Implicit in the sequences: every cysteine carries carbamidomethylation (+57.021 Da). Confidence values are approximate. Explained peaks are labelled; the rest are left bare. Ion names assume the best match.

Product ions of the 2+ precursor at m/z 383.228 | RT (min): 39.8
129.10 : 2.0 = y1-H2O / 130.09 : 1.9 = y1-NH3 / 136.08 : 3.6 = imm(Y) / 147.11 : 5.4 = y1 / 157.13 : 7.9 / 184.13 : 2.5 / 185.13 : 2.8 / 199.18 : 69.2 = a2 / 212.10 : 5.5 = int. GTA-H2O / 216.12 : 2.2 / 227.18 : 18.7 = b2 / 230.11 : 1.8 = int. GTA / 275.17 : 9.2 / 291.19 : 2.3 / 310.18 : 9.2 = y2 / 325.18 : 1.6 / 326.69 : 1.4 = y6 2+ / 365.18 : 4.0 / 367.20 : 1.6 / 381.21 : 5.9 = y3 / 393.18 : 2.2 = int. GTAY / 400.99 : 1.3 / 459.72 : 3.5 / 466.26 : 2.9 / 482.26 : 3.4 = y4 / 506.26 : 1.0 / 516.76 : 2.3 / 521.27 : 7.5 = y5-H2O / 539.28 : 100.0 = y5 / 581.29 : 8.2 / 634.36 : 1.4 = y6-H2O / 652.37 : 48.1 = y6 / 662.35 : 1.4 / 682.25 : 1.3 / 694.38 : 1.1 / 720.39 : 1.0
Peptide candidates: {"LLGTAYK": 0.99}
Theoretical neutral mass: 764.4432 Da; Explained intensity: 83%; Bond coverage: 6 of 6; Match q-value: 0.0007; Order not shown by the fragments: none

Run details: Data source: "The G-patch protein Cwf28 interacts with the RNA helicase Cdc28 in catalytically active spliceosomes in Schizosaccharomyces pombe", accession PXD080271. The sample material stems from Schizosaccharomyces pombe. Enzyme: trypsin. The fragmentation method was HCD, and the measurements were made on LTQ Orbitrap Elite.